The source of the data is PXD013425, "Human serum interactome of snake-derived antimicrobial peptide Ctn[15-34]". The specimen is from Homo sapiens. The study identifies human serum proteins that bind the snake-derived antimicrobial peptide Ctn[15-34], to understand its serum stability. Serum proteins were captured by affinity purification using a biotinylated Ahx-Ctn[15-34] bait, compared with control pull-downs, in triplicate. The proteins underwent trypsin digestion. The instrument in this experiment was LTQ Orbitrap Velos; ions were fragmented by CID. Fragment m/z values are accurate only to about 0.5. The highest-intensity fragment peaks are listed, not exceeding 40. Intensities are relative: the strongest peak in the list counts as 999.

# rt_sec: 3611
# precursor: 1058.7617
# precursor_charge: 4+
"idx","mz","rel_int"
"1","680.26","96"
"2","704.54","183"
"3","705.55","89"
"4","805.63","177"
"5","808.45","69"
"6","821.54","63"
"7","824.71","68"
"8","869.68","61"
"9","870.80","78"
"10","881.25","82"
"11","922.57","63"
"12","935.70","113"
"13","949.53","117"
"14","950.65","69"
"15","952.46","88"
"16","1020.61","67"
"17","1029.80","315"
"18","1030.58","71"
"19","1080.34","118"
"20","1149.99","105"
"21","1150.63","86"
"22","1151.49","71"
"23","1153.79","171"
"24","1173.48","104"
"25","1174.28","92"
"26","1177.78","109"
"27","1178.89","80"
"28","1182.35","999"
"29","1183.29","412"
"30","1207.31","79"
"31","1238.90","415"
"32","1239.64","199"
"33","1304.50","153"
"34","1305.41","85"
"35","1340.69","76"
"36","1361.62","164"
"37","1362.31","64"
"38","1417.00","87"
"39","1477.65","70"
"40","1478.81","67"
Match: LKHLIVTPSGC(triox)GEQNMIGM(ox)TPTVIAVHYLDETEQWEK
ID confidence: very low, 30%
Not ruled out: LKHLIVTPSGC(triox)GEQNM(ox)IGMTPTVIAVHYLDETEQWEK - very low, 5%; something else - moderate, 65%
Too few site-determining ions to place the modification firmly.
Explained peaks (first sequence):
- 949.53: y7
- 1177.78: y9
- 1340.69: y10
- 1477.65: y11
- 824.71: y13^2+
- 881.25: y14^2+
- 1080.34: y18^2+
- 1153.79: y19^2+
- 1182.35: y20^2+
- 1238.90: y21^2+
- 1304.50: y22^2+
- 1361.62: y23^2+
- 704.54: b6
- 805.63: b7
- 935.70: b17^2+
- 1029.80: y17^2+ or b10-NH3
- 705.55: b6 isotope
- 950.65: y7 isotope
- 1178.89: y9 isotope
- 1478.81: y11 isotope